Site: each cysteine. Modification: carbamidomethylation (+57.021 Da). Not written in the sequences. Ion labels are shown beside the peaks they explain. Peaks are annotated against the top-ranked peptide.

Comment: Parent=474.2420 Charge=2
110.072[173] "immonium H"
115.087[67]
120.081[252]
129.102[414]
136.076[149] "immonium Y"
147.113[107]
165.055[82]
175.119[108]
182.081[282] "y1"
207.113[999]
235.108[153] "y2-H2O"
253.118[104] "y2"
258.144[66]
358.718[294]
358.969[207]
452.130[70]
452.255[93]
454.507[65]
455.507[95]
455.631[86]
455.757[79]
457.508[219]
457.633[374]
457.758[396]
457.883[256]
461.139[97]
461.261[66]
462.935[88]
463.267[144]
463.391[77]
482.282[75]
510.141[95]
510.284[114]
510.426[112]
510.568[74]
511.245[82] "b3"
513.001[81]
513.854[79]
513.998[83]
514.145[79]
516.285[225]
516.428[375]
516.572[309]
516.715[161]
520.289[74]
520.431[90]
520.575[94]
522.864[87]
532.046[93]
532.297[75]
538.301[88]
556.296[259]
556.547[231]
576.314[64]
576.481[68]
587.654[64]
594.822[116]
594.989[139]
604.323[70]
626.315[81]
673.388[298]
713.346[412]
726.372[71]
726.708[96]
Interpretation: MK[GG]HIAAY 0.35
Observed mass: 946.469 Da

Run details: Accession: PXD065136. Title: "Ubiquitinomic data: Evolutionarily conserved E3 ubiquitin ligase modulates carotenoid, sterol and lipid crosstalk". The sample analysed here came from Phaffia rhodozyma. Recorded for this sample: strain: CBS 6938; genotype: wild type; material: cells; time: 12 h culture; extract: K-ε-GG ubiquitin remnant peptide enrichment. Proteolysis: trypsin. For these measurements the instrument was Q Exactive HF-X and fragmentation was done by HCD.